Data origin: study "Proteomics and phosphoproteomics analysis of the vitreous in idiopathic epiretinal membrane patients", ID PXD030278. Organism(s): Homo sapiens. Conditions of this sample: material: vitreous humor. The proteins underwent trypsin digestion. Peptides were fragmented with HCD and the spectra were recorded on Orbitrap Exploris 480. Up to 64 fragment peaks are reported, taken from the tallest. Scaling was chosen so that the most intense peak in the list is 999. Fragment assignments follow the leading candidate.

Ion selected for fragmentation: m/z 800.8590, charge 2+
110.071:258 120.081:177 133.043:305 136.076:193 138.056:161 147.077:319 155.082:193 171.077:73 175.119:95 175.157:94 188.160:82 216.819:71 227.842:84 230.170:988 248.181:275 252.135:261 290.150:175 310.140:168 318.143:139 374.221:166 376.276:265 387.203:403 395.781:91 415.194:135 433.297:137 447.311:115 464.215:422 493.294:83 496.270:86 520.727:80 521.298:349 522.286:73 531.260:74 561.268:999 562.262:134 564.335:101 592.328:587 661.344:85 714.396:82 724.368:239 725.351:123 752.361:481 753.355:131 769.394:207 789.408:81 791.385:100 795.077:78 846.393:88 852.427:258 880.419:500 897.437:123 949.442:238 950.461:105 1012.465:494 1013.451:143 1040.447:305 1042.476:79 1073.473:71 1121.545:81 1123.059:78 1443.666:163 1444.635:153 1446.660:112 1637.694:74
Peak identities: [(120.08, "immonium F"), (133.04, "immonium C(cam)"), (136.08, "immonium Y"), (147.08, "y1"), (230.17, "whole tag"), (252.14, "internal-PPG"), (310.14, "y2"), (318.14, "internal-PGY"), (374.22, "b2"), (464.22, "y4"), (493.29, "a3"), (521.30, "b3"), (561.27, "y5"), (564.34, "a4"), (592.33, "b4"), (724.37, "a5"), (752.36, "b5"), (852.43, "a6"), (880.42, "b6"), (1040.45, "b7")]
Top candidate: [TMT6plex]-GSFAC[Carbamidomethyl]QC[Carbamidomethyl]PPGYQ
Conf.: high, 99%
Explained intensity: 54% | Bonds covered: 9 of 11 | Organism: Homo sapiens | Measured neutral mass: 1599.703 Da | Residues the ladder does not order: G1-S2, P9-G10